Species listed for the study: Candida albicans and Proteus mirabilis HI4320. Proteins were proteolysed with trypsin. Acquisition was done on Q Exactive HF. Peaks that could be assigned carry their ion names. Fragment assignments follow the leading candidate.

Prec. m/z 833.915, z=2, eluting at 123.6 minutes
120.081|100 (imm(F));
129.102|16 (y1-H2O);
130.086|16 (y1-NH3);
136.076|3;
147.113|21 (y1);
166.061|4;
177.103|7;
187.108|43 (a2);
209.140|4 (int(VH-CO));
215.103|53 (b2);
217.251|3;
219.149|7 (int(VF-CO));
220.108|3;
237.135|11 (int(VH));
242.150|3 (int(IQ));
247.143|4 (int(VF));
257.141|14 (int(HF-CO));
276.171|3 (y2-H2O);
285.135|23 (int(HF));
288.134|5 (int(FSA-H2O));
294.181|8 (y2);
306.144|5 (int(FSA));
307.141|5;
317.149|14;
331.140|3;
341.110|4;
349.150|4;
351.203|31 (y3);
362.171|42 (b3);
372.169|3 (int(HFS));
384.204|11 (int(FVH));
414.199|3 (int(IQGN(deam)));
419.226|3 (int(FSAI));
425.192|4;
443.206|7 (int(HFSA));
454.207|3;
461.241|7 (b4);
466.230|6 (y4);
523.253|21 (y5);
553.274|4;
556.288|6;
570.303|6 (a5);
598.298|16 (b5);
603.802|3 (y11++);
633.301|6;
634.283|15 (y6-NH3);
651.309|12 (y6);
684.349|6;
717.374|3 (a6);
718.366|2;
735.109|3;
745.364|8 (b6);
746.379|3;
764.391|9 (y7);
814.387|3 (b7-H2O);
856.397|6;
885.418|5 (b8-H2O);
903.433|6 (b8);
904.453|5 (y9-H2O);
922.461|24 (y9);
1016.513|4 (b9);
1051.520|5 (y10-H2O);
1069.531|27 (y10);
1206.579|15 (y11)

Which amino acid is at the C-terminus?
Lysine, i.e. K.

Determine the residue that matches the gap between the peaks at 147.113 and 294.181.
The peaks are 147.068 apart, matching phenylalanine (F) with residue mass 147.068.

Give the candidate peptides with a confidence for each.
DVFVHFSAIQGN(deam)GFK
ID confidence: 0.99